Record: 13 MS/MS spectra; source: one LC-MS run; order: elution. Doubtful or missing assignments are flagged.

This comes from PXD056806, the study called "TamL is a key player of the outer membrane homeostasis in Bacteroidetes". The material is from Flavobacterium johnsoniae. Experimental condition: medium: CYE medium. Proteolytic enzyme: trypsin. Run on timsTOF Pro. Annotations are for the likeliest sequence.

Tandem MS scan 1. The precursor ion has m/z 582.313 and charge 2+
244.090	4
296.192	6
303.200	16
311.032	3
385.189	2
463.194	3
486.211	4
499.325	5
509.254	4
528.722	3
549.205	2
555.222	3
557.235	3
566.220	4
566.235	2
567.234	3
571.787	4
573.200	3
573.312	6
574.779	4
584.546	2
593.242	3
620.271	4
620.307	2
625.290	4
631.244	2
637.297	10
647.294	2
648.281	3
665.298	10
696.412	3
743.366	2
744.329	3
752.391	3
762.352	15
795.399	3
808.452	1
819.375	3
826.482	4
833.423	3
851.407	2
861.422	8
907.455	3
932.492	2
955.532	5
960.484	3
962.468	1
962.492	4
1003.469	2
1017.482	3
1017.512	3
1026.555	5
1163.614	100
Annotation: 303.20 (y3 +VGK); 499.33 (y5 +PV); 826.48 (y8 +NNV); 955.53 (y9 +E); 1026.56 (y10 +A); 566.24 (b5); 665.30 (b6 +V); 762.35 (b7 +P); 861.42 (b8 +V); 960.48 (b9 +V); 1017.51 (b10 +G); 509.25 (b10++); 549.21 (b5-NH3); 647.29 (b6-H2O); 648.28 (b6-NH3); 744.33 (b7-H2O); 833.42 (a8); 932.49 (a9); 573.31 (prec-H2O++); 1163.61 (prec)
Peptide: HAENNVPVVGK
P(correct): 99%
Calculated mass: 1162.6095 Da
Share of listed intensity explained: 65%
Bonds covered: 9 of 10
Order taken from the database: none

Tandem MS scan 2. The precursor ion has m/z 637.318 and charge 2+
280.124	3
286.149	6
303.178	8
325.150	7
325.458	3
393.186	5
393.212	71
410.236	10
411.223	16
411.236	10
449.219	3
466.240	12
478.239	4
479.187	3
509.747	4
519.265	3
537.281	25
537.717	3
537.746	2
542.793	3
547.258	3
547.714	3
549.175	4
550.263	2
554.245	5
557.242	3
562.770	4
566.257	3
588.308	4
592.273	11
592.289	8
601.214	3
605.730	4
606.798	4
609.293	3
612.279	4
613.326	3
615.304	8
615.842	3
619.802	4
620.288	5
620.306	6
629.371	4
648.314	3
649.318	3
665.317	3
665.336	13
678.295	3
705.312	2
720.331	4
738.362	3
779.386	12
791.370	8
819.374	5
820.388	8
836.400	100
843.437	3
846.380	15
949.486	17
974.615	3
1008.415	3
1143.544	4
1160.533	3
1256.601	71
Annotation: 303.18 (y2 +QR); 466.24 (y3 +Y); 537.28 (y4 +A); 665.34 (y5 +Q); 779.39 (y6 +N); 836.40 (y7 +G); 949.49 (y8 +I); 1160.53 (y10 +NN[Ammonia-loss]); 325.15 (b3 +LNN[Ammonia-loss]); 609.29 (b6 +IGN); 286.15 (y2-NH3); 449.22 (y3-NH3); 519.27 (y4-H2O); 648.31 (y5-NH3); 819.37 (y7-NH3); 592.27 (b6-NH3); 720.33 (b7-NH3); 791.37 (b8-NH3)
Peptide: LNN[Ammonia-loss]IGNQAYQR
P(correct): 35%
Other contenders: LN[Ammonia-loss]NIGNQAYQR [35%]

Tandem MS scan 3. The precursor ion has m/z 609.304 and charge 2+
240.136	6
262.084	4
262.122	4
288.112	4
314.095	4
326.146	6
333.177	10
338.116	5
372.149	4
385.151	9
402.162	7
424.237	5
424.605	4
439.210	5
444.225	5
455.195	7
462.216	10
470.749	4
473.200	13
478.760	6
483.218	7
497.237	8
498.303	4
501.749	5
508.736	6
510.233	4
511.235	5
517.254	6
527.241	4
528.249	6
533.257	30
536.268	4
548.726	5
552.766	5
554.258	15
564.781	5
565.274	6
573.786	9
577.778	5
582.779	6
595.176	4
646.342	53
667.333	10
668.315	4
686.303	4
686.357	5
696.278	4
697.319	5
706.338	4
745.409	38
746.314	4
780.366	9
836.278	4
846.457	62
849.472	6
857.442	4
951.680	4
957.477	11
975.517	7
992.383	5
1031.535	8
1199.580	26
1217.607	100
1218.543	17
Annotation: 333.18 (y3 +GEK); 462.22 (y4 +E); 533.26 (y5 +A); 646.34 (y6 +L); 745.41 (y7 +V); 846.46 (y8 +T); 1031.54 (y10 +GQ); 573.79 (y11++ +N[Deamidated]); 372.15 (b4); 473.20 (b5 +T); 478.76 (y9-H2O++); 564.78 (y11-H2O++); 565.27 (y11-NH3++); 554.26 (b6-H2O); 1217.61 (prec); 402.16 (int(N[Deamidated]GQT))
Peptide: AN[Deamidated]GQTVLAEGEK
P(correct): 99%
Calculated mass: 1216.5935 Da
Share of listed intensity explained: 57%
Bonds covered: 8 of 11
Order taken from the database: G3-Q4, G10-K12

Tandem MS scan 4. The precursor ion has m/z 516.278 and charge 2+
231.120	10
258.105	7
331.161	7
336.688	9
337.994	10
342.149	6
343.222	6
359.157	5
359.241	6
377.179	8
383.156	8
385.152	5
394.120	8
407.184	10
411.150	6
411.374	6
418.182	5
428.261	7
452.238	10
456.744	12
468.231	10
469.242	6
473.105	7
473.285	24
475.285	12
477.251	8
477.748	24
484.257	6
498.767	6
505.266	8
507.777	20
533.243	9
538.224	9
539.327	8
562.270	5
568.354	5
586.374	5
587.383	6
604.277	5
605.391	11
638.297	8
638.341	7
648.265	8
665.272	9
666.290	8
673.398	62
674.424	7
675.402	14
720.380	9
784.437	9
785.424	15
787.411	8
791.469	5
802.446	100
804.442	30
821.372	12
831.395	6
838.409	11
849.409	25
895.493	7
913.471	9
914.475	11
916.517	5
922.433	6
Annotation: 359.24 (y3 +ALR); 473.29 (y4 +N); 586.37 (y5 +I); 673.40 (y6 +S); 802.45 (y7 +E); 359.16 (b3 +TQE); 784.44 (y7-H2O); 785.42 (y7-NH3); 913.47 (y8-NH3); 456.74 (y8-H2O++); 331.16 (a3)
Peptide: TQESINALR
P(correct): 99%
Calculated mass: 1030.5407 Da
Share of listed intensity explained: 35%
Bonds covered: 5 of 8
Order taken from the database: T1-Q2, A7-R9

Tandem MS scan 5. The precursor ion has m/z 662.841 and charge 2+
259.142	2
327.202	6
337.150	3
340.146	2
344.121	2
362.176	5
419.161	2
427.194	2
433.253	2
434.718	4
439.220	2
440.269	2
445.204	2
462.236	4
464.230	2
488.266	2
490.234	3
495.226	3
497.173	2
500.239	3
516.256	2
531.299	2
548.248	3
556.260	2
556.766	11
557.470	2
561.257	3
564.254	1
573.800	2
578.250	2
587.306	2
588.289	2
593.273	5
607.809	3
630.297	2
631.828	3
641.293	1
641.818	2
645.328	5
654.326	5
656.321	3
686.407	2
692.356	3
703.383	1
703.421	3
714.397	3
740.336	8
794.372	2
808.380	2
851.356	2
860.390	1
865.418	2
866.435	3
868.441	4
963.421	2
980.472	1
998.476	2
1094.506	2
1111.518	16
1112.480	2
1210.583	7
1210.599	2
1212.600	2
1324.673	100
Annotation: 462.24 (y4); 593.27 (y5 +M); 740.34 (y6 +F); 868.44 (y7 +K); 434.72 (y7++); 1111.52 (y9 +NE); 556.26 (y9++); 1210.58 (y10 +V); 327.20 (b3 +IVN); 259.14 (y2-NH3); 445.20 (y4-NH3); 490.23 (y8-H2O++); 1094.51 (y9-NH3); 439.22 (b4-NH3); 516.26 (b9-NH3++); 419.16 (int(MEGT)); 556.77 (y9++ M+1)
Peptide: IVNEKFMEGTR as its M+1 isotope
P(correct): 99%
Calculated mass: 1322.6653 Da
Share of listed intensity explained: 28%
Bonds covered: 7 of 10
Order taken from the database: E8-R11

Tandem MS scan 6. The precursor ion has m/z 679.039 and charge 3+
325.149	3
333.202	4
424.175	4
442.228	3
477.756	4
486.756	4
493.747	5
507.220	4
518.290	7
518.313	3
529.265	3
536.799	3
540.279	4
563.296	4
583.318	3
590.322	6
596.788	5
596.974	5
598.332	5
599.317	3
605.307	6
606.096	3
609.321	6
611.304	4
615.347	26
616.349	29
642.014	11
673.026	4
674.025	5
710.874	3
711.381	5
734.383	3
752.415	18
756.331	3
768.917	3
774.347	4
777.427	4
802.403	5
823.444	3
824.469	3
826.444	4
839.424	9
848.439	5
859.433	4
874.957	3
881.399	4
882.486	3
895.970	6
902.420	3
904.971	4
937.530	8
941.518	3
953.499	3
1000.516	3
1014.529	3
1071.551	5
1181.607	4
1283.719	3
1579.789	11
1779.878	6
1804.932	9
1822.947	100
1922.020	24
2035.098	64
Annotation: 518.29 (y5); 615.35 (y6 +P); 752.42 (y7 +H); 823.44 (y8 +A); 777.43 (y15++); 1822.95 (y18 +GET[Dehydrated]); 1922.02 (y19 +V); 839.42 (b9); 493.75 (b10++ +F); 1283.72 (b13 +IIA); 710.87 (b14++ +H); 734.38 (y7-H2O); 590.32 (y11-NH3++); 768.92 (y15-NH3++); 874.96 (y17-NH3++); 1804.93 (y18-H2O); 598.33 (b12-NH3++); 673.03 (prec-H2O+++); 2035.10 (prec); 711.38 (b14++ M+1)
Peptide: IVGET[Dehydrated]GGKDFIIAHPSANVK
P(correct): 25%
Other contenders: IVGE[Dehydrated]TGGKDFIIAHPSANVK [15%]

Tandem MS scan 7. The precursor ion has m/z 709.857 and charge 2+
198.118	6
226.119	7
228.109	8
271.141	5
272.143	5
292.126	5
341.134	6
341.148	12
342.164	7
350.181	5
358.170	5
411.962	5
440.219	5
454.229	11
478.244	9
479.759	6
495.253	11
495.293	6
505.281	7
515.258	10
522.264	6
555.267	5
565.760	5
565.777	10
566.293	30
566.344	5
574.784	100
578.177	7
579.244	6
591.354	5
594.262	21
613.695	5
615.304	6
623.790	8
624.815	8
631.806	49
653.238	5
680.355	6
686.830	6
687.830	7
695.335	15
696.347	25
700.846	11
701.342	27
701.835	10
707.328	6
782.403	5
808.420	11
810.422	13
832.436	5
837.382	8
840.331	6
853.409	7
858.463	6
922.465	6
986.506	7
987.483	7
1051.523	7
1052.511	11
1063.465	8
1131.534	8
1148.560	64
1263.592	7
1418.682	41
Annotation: 495.25 (y5); 566.29 (y6 +A); 695.34 (y7 +E); 808.42 (y8 +L); 922.47 (y9 +N); 1148.56 (y11 +PE); 574.78 (y11++); 631.81 (y12++ +N); 271.14 (b3 +GVN); 853.41 (b8); 292.13 (y3-H2O); 1131.53 (y11-NH3); 565.78 (y11-H2O++); 350.18 (b4-H2O); 700.85 (prec-H2O++); 701.34 (prec-NH3++); 341.15 (int(NPE)); 454.23 (int(PENL))
Peptide: GVNPENLEAKGFGS
P(correct): 90%
Calculated mass: 1417.6838 Da
Share of listed intensity explained: 51%
Bonds covered: 7 of 13
Order taken from the database: G1-V2, P4-E5, K10-S14

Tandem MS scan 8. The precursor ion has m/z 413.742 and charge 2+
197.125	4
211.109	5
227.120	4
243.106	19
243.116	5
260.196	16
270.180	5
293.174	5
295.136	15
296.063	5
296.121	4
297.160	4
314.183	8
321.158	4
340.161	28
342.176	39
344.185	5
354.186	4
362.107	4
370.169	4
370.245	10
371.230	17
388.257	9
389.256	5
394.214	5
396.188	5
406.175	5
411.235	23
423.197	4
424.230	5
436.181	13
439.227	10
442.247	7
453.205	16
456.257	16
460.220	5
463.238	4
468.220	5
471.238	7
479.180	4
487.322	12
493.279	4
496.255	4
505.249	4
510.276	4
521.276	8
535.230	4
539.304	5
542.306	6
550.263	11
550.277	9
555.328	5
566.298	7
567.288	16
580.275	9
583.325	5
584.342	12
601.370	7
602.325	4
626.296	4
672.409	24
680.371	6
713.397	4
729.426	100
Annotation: 260.20 (y2 +IK); 388.26 (y3 +Q); 487.32 (y4 +V); 601.37 (y5 +N); 672.41 (y6 +A); 729.43 (y7 +G); 340.16 (b4); 439.23 (b5 +V); 567.29 (b6 +Q); 680.37 (b7 +I); 370.25 (y3-H2O); 371.23 (y3-NH3); 584.34 (y5-NH3); 550.26 (b6-NH3); 411.24 (a5); 243.11 (int(GAN)); 342.18 (int(NVQ))
Peptide: PGANVQIK
P(correct): 99%
Calculated mass: 825.4709 Da
Share of listed intensity explained: 56%
Bonds covered: 7 of 7
Order taken from the database: none

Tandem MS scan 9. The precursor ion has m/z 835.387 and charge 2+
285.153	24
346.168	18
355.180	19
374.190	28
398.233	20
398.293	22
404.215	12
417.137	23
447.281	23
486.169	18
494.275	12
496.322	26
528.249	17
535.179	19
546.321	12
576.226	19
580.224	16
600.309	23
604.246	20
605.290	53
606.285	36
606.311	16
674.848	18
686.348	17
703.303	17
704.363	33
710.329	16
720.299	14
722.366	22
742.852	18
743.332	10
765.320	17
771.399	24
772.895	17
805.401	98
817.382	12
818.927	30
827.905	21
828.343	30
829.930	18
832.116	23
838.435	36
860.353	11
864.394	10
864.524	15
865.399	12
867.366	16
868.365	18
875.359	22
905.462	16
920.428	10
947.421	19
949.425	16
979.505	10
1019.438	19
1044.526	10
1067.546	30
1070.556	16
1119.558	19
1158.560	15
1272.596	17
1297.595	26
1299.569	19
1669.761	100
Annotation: 404.22 (y4); 605.29 (y6 +SN); 704.36 (y7 +V); 805.40 (y8 +T); 1067.55 (y10 +YV); 1297.60 (y12 +DN[Deamidated]); 686.35 (y7-H2O); 355.18 (b3-H2O)
Peptide: VSWDN[Deamidated]YVTVSNADAK
P(correct): 40%
Other contenders: VSWDNYVTVSNADAK as its M+1 isotope [25%]; VSWDNYVTVSN[Deamidated]ADAK [5%]

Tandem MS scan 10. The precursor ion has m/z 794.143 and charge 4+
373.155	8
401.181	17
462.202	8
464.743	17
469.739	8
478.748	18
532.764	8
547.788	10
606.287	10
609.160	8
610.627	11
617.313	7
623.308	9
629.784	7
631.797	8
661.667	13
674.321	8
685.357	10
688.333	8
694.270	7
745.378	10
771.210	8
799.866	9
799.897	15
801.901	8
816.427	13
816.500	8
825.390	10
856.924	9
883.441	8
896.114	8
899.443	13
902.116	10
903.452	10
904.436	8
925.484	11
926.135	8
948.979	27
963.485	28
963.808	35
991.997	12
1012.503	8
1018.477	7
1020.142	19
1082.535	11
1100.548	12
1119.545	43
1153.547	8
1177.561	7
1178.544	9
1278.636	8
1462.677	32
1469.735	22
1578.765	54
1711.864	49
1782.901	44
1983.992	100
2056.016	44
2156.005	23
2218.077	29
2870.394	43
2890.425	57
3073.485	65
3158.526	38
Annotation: 745.38 (y7); 816.43 (y8 +A); 903.45 (y9 +S); 1469.74 (y14); 799.90 (y15++ +Q[Deamidated]); 1711.86 (y16 +L); 1782.90 (y17 +A); 948.98 (y18++ +N); 1983.99 (y19 +S); 2218.08 (y21 +YA); 963.49 (y27+++); 401.18 (b3 +VWD); 478.75 (b8++); 1119.55 (b9 +Y); 1462.68 (b13); 883.44 (y17-NH3++); 1100.55 (y21-H2O++); 2870.39 (y27-H2O); 825.39 (b7-H2O); 469.74 (b8-H2O++)
Peptide: VWDANKELYASNALQ[Deamidated]TTHNLSAQGNLGEK
P(correct): 80%

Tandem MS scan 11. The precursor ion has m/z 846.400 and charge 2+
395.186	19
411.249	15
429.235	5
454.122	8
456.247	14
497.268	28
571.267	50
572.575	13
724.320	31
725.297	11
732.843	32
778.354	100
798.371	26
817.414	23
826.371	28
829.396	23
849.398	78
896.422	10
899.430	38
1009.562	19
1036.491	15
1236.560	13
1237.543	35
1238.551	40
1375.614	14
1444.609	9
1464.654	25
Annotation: 778.35 (y8); 849.40 (y9 +A); 1236.56 (y12 +SNW); 1464.65 (y14 +N[Deamidated]L); 732.84 (y14++); 456.25 (b5); 1444.61 (b15); 724.32 (y14-NH3++); 826.37 (b8-NH3); 896.42 (b9-H2O); 429.24 (int(LN[Deamidated]LS))
Peptide: GGLN[Deamidated]LSNWAGGDVSDTK
P(correct): 75%
Other contenders: GGLNLSN[Deamidated]WAGGDVSDTK [5%]

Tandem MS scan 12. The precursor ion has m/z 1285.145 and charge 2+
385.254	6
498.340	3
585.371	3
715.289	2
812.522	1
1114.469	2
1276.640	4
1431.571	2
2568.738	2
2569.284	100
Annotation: 385.25 (y3 +PLR); 498.34 (y4 +L); 585.37 (y5 +S); 1114.47 (b11); 715.29 (b8-H2O); 1276.64 (prec-NH3++); 2569.28 (prec)
Peptide: ATGTDTDAFAYSN[Deamidated]GGVASALISLPLR
P(correct): 50%

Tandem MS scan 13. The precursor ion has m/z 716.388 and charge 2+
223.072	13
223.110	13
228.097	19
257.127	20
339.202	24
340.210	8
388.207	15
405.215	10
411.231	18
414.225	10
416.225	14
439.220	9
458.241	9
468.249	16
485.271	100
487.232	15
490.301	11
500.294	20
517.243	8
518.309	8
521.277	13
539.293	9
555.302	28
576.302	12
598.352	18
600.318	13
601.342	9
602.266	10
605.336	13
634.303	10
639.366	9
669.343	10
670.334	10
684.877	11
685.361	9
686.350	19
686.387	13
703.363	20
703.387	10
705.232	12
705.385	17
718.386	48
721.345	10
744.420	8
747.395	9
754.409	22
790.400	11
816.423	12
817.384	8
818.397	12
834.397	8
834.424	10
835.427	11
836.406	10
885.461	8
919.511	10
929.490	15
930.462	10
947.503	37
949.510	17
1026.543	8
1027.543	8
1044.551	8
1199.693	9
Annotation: 485.27 (y4); 598.35 (y5 +L); 1027.54 (y9); 405.22 (b4); 703.39 (b7 +INA); 834.42 (b8 +M); 947.50 (b9 +L); 1044.55 (b10 +P); 257.13 (y2-H2O); 468.25 (y4-NH3); 500.29 (b5-H2O); 685.36 (b7-H2O); 686.35 (b7-NH3); 816.42 (b8-H2O); 817.38 (b8-NH3); 929.49 (b9-H2O); 930.46 (b9-NH3); 1026.54 (b10-H2O); 919.51 (a9); 339.20 (int(PIQ))
Peptide: FSIGINAMLPIQQ
P(correct): 85%
Calculated mass: 1430.7592 Da
Share of listed intensity explained: 39%
Bonds covered: 5 of 12
Order taken from the database: F1-G4, I5-A7, I11-Q13